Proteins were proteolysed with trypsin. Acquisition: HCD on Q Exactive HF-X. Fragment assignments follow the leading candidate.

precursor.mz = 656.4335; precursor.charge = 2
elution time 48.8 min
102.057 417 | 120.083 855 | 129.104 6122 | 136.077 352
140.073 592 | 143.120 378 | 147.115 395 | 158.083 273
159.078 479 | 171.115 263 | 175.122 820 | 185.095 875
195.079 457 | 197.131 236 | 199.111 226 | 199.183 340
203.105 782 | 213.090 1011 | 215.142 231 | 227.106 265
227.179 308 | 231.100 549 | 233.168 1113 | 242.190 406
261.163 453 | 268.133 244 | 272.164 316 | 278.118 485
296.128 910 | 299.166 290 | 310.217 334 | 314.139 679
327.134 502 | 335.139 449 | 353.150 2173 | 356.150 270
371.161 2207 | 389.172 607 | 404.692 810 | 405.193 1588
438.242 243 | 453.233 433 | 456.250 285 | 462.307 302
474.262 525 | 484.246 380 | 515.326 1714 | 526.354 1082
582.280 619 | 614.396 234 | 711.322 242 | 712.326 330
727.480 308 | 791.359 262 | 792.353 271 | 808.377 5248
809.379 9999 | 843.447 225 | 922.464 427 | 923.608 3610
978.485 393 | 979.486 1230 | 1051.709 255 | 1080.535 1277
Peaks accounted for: 129.104 -> y1-H2O | 923.608 -> y9 | 515.326 -> y5 | 233.168 -> a2 | 526.354 -> y10 2+ | 120.083 -> imm F | 261.163 -> b2 | 242.190 -> y2-H2O | 147.115 -> y1 | 727.480 -> y7 | 462.307 -> y9 2+ | 1051.709 -> y10 | 614.396 -> y6
Peptide candidates: {"FLKPVLVPTGIK": 0.99}
Modifications: none
Calculated monoisotopic mass: 1310.8326 Da
Error: +15.1 ppm
Explained intensity: 28%
Backbone bonds with an ion: 6 of 11
Observed mass: 1310.852 Da
Residues the ladder does not order: F1-L2, P4-V5, P8-I11